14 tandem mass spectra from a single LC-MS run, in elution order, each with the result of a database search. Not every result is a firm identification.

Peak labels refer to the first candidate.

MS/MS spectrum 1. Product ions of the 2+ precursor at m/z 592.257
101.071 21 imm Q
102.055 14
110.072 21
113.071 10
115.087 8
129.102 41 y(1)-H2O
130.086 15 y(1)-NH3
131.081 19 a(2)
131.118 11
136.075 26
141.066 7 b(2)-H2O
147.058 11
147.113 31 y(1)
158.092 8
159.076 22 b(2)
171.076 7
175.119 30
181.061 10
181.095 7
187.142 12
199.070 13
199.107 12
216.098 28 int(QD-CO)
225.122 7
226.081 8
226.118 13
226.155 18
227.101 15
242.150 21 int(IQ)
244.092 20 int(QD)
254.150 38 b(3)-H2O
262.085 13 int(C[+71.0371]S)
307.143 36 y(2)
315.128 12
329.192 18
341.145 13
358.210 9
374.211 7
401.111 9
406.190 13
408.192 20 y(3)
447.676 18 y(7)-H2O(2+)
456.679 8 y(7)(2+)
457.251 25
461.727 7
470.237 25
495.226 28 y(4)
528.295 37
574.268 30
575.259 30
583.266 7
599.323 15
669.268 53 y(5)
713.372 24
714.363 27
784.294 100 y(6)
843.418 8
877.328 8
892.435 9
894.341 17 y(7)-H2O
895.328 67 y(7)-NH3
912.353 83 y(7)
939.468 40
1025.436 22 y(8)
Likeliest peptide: GTIQDC[+71.0371]STC[+57.0215]K
P(correct): 90%
Modifications: propionamide on C6 and carbamidomethylation on C9 | Monoisotopic mass: 1182.5009 Da | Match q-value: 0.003 | From protein: Integrin alpha-1 (Itga1, Q3V3R4) | Position in protein: 1057-1066 | Precursor neutral mass: 1182.499 Da | Stretches of unproven order: G1-T2

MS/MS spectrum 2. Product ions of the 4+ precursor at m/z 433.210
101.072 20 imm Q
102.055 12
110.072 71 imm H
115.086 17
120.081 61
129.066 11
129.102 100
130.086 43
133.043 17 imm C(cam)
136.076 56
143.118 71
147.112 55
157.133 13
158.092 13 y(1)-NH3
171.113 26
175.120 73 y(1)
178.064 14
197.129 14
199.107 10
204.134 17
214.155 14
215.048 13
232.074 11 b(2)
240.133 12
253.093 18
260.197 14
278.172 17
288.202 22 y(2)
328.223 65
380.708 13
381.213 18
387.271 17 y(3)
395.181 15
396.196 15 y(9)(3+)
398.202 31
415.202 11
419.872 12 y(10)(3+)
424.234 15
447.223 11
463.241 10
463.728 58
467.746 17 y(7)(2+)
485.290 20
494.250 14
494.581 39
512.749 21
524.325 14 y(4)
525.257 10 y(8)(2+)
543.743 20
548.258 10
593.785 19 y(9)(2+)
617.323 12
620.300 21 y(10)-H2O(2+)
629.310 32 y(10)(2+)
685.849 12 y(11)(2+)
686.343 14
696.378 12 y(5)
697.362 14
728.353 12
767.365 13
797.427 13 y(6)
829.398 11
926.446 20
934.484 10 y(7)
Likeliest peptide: AC[+57.0215]QIAHDHTD[+57.0215]HVIR
P(correct): 65%
Also possible: AC[+57.0215]QIAHDHTDH[+57.0215]VIR, 20%
From protein: Cytochrome P450 4B1 (Cyp4b1, Q64462) | Position in protein: 249-262 | Precursor neutral mass: 1728.811 Da

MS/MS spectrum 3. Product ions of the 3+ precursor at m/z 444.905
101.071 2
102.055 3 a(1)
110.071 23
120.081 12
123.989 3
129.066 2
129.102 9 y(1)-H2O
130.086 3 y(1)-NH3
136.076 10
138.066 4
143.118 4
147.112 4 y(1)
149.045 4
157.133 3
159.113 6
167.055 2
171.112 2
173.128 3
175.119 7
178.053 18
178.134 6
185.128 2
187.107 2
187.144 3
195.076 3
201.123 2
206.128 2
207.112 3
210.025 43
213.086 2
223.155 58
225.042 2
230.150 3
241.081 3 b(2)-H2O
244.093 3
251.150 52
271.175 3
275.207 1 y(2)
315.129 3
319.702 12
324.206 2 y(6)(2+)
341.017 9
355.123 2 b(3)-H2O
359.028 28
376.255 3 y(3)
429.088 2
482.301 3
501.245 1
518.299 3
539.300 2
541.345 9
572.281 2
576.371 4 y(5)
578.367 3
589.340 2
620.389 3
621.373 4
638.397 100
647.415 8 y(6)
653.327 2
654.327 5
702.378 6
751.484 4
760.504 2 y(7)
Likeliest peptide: EENEAIASITKK
P(correct): 85%
Modifications: none | Monoisotopic mass: 1331.6933 Da | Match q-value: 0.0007 | From protein: Pulmonary surfactant-associated protein A (Sftpa1, P35242) | Position in protein: 169-180 | Precursor neutral mass: 1331.693 Da | Stretches of unproven order: E1-A5, S8-I9

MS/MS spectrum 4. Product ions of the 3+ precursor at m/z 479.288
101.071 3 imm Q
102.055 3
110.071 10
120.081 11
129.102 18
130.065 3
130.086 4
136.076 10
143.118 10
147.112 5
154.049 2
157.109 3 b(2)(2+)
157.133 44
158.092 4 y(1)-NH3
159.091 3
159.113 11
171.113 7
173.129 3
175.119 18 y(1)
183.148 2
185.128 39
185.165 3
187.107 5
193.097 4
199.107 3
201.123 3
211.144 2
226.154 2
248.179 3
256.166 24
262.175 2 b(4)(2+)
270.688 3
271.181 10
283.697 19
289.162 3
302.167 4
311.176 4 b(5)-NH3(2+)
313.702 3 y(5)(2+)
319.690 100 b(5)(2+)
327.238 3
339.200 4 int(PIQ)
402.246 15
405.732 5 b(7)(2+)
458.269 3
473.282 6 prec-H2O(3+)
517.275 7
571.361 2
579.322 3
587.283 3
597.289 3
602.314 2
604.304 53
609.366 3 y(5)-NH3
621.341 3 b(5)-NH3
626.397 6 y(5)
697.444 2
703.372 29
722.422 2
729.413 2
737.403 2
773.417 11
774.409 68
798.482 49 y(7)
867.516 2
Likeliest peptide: RRPLN[+0.9840]TAPIQLR
P(correct): 99%
Modifications: deamidation on N5 | Monoisotopic mass: 1434.8419 Da | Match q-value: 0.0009 | From protein: Advanced glycosylation end product-specific receptor (Ager, Q62151) | Position in protein: 215-226 | Precursor neutral mass: 1434.842 Da | Stretches of unproven order: P3-L4, T6-A7, P8-L11

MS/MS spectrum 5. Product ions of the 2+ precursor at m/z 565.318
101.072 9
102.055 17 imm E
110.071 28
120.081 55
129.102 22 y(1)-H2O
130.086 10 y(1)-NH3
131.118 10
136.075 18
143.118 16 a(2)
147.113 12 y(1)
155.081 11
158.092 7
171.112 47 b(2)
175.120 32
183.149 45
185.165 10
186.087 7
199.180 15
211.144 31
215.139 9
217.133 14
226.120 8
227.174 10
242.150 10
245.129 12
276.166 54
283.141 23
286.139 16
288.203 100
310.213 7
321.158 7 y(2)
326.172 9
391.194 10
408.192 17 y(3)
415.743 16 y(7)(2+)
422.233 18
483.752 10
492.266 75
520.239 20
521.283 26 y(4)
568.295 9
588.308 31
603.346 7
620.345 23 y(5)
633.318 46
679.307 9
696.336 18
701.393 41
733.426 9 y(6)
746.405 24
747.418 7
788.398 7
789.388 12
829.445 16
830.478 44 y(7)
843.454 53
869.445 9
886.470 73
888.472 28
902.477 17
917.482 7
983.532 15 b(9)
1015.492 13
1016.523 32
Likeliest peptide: IGEPLVLSC[+71.0371]K
P(correct): 90%
Modifications: propionamide on C9 | Monoisotopic mass: 1128.6213 Da | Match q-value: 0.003 | From protein: Advanced glycosylation end product-specific receptor (Ager, Q62151) | Position in protein: 30-39 | Precursor neutral mass: 1128.621 Da | Stretches of unproven order: I1-G2

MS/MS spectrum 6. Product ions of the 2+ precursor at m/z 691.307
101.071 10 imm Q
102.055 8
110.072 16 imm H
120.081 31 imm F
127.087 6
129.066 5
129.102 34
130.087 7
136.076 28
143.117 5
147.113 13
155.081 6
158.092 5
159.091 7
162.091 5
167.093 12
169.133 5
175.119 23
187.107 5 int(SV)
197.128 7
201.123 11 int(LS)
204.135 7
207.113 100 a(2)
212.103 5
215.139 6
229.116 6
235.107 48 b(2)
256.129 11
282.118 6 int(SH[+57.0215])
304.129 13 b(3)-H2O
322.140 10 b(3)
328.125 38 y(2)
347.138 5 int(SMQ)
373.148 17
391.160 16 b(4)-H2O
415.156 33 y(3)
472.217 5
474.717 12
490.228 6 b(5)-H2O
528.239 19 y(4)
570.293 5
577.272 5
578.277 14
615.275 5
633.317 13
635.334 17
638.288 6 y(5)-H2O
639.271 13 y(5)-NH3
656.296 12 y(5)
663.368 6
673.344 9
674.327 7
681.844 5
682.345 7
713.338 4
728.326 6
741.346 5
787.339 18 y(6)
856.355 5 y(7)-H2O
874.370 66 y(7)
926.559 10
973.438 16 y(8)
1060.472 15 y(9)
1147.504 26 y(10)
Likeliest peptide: SFSSVSMQLSH[+57.0215]D
P(correct): 65%
Also possible: SFSSVSMQLSHD[+57.0215], 10%
Precursor neutral mass: 1380.599 Da

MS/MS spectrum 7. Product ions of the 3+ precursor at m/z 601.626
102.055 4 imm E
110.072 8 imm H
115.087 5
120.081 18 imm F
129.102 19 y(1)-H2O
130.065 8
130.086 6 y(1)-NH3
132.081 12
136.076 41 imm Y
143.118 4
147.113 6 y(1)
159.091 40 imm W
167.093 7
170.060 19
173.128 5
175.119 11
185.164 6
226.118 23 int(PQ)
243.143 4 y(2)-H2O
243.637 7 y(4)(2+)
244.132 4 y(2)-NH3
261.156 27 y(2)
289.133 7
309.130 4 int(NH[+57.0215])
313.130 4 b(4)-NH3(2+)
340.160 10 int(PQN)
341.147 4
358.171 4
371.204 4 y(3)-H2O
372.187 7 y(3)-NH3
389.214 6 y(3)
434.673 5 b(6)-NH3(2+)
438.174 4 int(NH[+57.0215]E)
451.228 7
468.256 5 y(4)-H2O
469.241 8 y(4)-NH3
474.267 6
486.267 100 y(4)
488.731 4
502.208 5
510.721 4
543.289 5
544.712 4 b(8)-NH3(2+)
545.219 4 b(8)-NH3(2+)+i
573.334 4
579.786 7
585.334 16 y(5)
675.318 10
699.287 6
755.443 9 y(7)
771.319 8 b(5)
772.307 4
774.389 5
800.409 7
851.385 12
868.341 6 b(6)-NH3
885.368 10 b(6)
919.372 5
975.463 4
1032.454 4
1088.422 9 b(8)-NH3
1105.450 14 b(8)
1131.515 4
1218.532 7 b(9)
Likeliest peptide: WFNH[+57.0215]ENYGLVPQNK
P(correct): 55%
Also possible: WFNHE[+57.0215]NYGLVPQNK, 10%; [+57.0215]-WFNHENYGLVPQNK, 5%
Precursor neutral mass: 1801.856 Da

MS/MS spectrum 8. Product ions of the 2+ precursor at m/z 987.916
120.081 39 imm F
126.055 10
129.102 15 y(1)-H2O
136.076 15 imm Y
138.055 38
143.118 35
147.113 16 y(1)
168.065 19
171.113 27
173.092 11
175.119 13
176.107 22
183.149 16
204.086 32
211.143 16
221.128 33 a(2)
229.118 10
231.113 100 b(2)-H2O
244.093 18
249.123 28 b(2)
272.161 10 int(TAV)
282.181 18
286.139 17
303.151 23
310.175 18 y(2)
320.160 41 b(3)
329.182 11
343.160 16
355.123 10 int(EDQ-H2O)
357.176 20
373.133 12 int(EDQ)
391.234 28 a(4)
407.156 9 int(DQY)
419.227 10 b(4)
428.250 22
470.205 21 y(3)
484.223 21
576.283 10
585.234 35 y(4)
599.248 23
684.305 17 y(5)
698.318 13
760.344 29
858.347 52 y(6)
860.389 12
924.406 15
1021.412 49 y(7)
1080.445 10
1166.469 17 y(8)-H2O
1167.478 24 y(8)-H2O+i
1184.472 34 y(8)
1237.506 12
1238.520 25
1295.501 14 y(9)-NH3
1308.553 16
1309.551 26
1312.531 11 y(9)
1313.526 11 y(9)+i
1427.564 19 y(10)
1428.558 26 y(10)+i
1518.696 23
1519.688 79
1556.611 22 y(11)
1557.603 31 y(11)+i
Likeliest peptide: FTAVEDQYYC[+71.0371]VDC[+57.0215]YK
P(correct): 90%
Modifications: propionamide on C10 and carbamidomethylation on C13 | Monoisotopic mass: 1973.8176 Da | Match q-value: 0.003 | From protein: Four and a half LIM domains protein 1 (Fhl1, P97447) | Position in protein: 200-214 | Precursor neutral mass: 1973.817 Da | Stretches of unproven order: F1-T2

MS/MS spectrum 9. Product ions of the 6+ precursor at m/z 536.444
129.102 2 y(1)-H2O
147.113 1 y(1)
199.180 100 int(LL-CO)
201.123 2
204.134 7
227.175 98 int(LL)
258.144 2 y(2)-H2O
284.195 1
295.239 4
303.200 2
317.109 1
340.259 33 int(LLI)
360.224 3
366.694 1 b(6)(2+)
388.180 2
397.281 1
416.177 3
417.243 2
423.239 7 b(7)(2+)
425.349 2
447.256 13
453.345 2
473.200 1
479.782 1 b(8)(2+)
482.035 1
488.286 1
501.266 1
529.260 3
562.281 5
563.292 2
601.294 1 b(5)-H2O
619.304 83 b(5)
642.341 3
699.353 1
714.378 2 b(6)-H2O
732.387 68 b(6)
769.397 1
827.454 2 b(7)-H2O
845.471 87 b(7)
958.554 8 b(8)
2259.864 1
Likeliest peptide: WPTHPLLIQC[+57.0215]FADHILKELNHFPEEK with an M+1 precursor
P(correct): 50%
Also possible: WPTHPLLIQC[+57.0215]FADHILKELN[+0.9840]HFPEEK, 10%
Precursor neutral mass: 3212.620 Da (M+1 peak)

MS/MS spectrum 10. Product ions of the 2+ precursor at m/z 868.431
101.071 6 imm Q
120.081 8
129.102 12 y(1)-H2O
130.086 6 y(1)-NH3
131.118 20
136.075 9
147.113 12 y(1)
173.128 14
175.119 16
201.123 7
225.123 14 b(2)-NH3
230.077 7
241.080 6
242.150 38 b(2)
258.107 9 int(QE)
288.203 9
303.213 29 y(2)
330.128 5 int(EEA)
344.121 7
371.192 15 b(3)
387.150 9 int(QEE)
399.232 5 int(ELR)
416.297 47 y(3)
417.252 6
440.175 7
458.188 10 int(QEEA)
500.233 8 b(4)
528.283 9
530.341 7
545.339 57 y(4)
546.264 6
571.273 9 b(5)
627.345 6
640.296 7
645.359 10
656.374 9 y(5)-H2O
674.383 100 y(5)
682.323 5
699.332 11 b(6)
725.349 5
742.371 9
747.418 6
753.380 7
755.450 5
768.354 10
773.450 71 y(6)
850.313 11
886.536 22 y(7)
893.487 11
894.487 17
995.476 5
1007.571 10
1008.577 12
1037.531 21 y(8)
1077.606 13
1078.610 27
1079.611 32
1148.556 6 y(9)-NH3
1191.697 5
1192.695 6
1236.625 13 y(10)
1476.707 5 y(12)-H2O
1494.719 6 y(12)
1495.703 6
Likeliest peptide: IQEEAQC[+47.9847]LVEELRK
P(correct): 90%
Modifications: trioxidation on C7 | Monoisotopic mass: 1734.8458 Da | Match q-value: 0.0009 | From protein: Cytochrome P450 2B10 (Cyp2b10, P12791) | Position in protein: 146-159 | Precursor neutral mass: 1734.847 Da | Stretches of unproven order: I1-Q2

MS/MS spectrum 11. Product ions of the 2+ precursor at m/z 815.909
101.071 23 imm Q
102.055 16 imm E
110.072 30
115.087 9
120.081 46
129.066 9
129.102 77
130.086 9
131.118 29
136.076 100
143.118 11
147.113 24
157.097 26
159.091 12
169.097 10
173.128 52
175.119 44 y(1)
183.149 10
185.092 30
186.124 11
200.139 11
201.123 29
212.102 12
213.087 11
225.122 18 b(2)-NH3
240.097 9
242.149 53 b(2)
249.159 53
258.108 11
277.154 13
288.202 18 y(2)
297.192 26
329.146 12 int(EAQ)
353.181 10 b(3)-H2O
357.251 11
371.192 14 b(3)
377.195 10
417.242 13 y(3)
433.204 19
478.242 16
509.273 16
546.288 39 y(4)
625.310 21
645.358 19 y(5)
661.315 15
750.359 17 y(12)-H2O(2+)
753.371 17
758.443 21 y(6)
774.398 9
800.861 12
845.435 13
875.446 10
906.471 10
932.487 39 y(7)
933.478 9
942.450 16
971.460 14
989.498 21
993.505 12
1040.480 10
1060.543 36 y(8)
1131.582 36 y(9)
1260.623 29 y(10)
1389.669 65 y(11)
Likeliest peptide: IQEEAQC[+71.0371]LVEELR
P(correct): 90%
Modifications: propionamide on C7 | Monoisotopic mass: 1629.8032 Da | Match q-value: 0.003 | From protein: Cytochrome P450 2B10 (Cyp2b10, P12791) | Position in protein: 146-158 | Precursor neutral mass: 1629.803 Da | Stretches of unproven order: I1-Q2

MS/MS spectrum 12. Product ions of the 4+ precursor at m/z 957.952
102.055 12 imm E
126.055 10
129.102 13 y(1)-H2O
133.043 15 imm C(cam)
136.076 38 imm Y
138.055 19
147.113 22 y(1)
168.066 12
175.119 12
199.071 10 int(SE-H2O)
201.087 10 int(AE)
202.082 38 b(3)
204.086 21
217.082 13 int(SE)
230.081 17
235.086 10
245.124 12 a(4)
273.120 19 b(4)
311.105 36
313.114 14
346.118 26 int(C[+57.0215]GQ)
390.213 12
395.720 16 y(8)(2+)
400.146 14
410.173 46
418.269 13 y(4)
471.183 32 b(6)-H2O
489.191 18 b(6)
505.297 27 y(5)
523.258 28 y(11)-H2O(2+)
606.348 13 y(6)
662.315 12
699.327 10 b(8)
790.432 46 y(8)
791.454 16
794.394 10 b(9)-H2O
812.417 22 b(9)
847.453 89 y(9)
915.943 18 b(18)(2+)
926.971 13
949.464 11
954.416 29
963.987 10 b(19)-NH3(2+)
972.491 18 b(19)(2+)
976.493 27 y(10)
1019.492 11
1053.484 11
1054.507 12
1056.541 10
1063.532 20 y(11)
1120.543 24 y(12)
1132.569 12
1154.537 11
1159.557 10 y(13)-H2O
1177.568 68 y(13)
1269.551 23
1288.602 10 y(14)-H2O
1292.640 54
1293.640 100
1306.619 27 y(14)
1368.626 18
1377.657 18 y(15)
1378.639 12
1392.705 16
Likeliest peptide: SGGASEPLLPHQ[+0.9840]PSLETQLYC[+57.0215]GQAEGGSEGPSTSGTLK
P(correct): 50%
Also possible: SGGASEPLLPHQPSLETQ[+0.9840]LYC[+57.0215]GQAEGGSEGPSTSGTLK, 40%
From protein: Band 3 anion transport protein (Slc4a1, P04919) | Position in protein: 195-232 | Precursor neutral mass: 3827.779 Da

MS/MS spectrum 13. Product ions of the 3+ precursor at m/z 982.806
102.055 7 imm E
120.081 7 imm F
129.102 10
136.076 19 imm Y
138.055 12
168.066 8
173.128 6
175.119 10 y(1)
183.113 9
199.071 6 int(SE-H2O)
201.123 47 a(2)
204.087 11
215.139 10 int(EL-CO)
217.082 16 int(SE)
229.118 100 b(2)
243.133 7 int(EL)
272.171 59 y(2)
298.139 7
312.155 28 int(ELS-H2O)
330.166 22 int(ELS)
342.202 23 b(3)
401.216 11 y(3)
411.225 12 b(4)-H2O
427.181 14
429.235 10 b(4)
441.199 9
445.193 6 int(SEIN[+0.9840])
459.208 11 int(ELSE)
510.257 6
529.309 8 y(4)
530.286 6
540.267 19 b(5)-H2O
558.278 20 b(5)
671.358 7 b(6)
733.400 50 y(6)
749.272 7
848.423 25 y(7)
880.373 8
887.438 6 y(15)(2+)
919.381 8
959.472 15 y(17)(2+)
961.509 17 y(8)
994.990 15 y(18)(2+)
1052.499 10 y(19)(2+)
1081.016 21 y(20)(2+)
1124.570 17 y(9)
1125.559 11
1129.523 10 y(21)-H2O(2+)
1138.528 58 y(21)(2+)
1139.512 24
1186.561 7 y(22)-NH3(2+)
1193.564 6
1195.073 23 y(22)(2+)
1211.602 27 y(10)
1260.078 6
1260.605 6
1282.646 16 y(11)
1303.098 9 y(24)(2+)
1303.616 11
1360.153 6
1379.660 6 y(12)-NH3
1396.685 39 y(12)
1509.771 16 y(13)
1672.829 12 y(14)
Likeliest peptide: VELSEIN[+0.9840]GDAGSTYINASYIDGFKEPR
P(correct): 99%
Modifications: deamidation on N7 | Monoisotopic mass: 2945.3931 Da | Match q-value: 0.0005 | From protein: Receptor-type tyrosine-protein phosphatase C (Ptprc, P06800) | Position in protein: 683-709 | Precursor neutral mass: 2945.396 Da | Stretches of unproven order: V1-E2, G11-S12, G22-F23

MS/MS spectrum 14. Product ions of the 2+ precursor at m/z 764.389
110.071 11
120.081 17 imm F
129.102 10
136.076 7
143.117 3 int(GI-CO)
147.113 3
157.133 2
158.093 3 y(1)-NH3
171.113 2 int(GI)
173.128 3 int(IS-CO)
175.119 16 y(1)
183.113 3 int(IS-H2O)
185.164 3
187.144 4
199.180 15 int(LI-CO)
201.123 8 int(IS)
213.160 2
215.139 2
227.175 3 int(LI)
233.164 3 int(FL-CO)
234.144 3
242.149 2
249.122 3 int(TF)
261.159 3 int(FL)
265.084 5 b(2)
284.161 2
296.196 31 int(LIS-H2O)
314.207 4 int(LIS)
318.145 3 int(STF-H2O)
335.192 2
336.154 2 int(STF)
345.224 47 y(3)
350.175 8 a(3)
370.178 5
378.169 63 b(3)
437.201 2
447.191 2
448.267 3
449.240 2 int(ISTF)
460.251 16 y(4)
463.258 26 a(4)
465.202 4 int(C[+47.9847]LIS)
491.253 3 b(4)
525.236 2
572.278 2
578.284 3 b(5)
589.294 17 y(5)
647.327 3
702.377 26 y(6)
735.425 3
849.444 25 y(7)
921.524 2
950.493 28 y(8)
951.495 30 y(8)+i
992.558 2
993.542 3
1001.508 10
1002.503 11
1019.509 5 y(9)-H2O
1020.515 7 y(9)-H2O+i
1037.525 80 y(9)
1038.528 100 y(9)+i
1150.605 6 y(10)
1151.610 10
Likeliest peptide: LC[+47.9847]LISTFLEDGIR
P(correct): 90%
Modifications: trioxidation on C2 | Monoisotopic mass: 1526.7650 Da | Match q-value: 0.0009 | From protein: Surfeit locus protein 4 (Surf4, Q64310) | Position in protein: 31-43 | Precursor neutral mass: 1526.763 Da | Stretches of unproven order: L1-C2, G11-I12

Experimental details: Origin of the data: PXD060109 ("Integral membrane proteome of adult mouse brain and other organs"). Source species: Mus musculus. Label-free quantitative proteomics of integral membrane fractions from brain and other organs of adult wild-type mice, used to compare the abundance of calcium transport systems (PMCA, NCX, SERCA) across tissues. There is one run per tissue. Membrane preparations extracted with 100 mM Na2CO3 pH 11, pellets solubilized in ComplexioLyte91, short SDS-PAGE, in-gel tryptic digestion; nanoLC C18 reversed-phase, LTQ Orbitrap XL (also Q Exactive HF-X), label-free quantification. Sample conditions: genotype: wild type; material: lung; extract: integral membrane fraction (carbonate-extracted); time: adult. The protein sample was treated with trypsin for digestion.